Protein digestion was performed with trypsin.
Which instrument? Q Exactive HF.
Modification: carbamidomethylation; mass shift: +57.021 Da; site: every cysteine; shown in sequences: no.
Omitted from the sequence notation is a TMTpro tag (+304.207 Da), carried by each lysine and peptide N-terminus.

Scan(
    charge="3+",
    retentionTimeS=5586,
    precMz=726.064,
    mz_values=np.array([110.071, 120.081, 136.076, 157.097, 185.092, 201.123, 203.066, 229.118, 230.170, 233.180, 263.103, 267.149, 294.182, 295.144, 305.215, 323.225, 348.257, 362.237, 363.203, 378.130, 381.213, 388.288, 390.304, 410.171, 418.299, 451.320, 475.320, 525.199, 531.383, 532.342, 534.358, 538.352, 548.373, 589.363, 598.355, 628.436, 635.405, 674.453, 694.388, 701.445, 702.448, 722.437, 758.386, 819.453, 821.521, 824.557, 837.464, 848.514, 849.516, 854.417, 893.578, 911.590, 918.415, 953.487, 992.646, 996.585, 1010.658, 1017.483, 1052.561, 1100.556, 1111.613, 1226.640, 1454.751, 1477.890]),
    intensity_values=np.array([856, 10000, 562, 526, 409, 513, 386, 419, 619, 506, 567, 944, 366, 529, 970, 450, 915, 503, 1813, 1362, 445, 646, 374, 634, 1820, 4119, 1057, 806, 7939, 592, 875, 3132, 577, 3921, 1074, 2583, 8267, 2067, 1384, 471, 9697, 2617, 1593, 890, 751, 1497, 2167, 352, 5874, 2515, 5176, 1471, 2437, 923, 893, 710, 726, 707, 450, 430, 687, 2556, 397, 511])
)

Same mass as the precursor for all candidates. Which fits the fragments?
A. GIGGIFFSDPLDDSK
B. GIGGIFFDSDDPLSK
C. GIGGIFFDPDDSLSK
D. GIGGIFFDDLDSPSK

(D)
b and y ions matched in the spectrum: 9 for A, 10 for B, 10 for C and 15 for D.

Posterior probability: 99%
Peak assignments:
mz,ion
120.081,imm. F
157.097,int. SP-CO
185.092,int. SP
201.123,int. DL-CO
203.066,int. DS
229.118,int. DL
263.103,int. FD
267.149,int. FF-CO
295.144,int. FF
305.215,whole tag
362.237,b1
378.130,int. FDD
410.171,int. FFD
451.320,y1
475.320,b2
525.199,int. FFDD
532.342,b3
538.352,y2
589.363,b4
635.405,y3
674.453,a5
702.448,b5
722.437,y4
819.453,y5-H2O
821.521,a6
837.464,y5
849.516,b6
996.585,b7
1111.613,b8
1226.640,b9
1454.751,b11